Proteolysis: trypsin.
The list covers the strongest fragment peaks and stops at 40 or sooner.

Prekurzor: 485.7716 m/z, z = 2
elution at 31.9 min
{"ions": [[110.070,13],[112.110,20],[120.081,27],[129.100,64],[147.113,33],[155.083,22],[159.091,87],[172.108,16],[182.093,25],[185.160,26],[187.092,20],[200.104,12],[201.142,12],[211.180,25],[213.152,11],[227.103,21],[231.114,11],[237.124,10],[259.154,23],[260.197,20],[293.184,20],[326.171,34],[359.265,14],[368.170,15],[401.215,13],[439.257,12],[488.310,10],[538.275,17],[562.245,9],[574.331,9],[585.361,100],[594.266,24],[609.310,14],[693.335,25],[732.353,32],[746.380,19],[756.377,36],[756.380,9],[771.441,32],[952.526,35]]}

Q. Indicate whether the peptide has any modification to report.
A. No, nothing to report.

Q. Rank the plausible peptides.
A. QAWPEVLK
Estimated confidence: 99%
Close rivals: none

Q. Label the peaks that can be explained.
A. 147.113: y1 | 159.091: immonium W | 172.108: a2 | 182.093: b2-H2O | 200.104: b2 | 227.103: PE internal | 260.197: y2 | 293.184: y5 2+ | 326.171: PEV internal | 359.265: y3 | 368.170: b3-H2O | 439.257: PEVL internal | 488.310: y4 | 585.361: y5 | 594.266: b5-H2O | 693.335: b6-H2O | 771.441: y6